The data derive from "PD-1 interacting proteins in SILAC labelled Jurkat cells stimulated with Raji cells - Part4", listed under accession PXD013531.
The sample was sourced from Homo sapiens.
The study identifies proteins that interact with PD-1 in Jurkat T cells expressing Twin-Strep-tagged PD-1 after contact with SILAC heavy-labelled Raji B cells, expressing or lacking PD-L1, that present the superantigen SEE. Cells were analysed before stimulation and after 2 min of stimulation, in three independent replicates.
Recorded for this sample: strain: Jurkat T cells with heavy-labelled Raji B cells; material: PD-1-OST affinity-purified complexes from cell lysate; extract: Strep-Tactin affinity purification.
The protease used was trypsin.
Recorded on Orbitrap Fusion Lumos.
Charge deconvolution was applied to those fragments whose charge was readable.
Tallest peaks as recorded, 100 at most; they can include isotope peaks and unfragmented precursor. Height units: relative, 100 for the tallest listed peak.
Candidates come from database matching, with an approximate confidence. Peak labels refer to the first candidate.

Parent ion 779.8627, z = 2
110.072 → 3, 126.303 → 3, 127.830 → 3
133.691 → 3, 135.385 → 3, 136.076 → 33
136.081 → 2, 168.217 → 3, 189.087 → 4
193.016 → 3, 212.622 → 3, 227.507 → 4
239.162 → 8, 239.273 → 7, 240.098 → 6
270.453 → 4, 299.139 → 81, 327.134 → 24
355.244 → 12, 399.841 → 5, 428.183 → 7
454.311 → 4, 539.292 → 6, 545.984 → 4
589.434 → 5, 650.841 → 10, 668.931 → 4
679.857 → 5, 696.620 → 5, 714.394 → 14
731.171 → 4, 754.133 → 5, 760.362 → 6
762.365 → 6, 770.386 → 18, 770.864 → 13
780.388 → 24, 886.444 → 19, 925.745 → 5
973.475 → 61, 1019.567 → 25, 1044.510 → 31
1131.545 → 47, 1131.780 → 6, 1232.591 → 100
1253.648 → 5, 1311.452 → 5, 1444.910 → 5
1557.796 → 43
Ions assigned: y3 +SLK(+8) = 355.24, y4 +V = 454.31, y6 +EM = 714.39, y8 +GD = 886.44, y9 +S = 973.48, y10 +A = 1044.51, y11 +S = 1131.55, y12 +T = 1232.59, b2 +YY = 327.13, b3 +T = 428.18, a2 = 299.14, prec-H2O^2+ = 770.86, internal TS = 189.09, Imm-Y = 136.08
Leading candidate: YYTSASGDEMVSLK(+8)
Estimated probability: 99%
Mods: a heavy SILAC label on K14
Formula: C61[13C]6H103N13[15N]2O25S
Matched intensity: 64%
Bond coverage: 8 of 13
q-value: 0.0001
Taxon: Homo sapiens
Order not fixed by the main ion series: G7-D8, E9-M10, S12-K14